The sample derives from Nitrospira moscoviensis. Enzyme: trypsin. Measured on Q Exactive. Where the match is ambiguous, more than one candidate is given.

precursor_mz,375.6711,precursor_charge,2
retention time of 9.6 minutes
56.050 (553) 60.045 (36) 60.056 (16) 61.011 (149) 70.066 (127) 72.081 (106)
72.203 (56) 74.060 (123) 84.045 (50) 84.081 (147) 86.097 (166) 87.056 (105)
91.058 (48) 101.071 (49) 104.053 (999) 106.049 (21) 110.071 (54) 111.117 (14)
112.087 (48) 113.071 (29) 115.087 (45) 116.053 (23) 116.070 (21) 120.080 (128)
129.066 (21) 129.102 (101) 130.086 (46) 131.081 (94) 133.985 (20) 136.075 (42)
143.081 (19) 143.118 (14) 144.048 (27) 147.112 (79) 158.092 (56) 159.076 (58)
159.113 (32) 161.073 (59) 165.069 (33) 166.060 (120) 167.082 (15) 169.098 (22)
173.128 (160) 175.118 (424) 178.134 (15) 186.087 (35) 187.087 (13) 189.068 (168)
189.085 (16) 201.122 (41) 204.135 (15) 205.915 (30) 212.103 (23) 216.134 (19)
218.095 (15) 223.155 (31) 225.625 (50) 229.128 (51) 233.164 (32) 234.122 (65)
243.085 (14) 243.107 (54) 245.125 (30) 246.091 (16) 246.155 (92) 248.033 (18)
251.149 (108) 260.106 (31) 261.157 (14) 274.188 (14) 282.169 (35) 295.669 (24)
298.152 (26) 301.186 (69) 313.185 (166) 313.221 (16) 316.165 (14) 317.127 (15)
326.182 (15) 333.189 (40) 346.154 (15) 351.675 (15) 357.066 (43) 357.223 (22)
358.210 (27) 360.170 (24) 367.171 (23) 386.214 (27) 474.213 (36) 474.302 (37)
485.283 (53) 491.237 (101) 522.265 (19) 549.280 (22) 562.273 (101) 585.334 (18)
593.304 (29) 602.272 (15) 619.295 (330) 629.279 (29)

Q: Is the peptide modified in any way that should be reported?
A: Modifications to report: none.

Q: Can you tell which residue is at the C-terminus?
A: R (arginine).

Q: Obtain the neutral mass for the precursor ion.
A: With 1.00728 as the proton mass, (m/z − 1.00728) × 2 = 749.328 Da.

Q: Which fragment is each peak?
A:
  175.118 y1
  246.155 y2
  491.237 y4
  562.273 y5
  619.295 y6
  189.068 b2
  260.106 b3
  158.092 y1-NH3
  229.128 y2-NH3
  360.170 y3-NH3
  474.213 y4-NH3
  602.272 y6-NH3
  161.073 a2
  243.107 int. GAN
  317.127 int. ANM
  87.056 immonium N
  104.053 immonium M
  112.087 immonium R-NH3

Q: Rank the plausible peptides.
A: MGANMAR (95%)

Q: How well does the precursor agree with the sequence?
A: The expected m/z is 375.6729, making the error -4.8 ppm.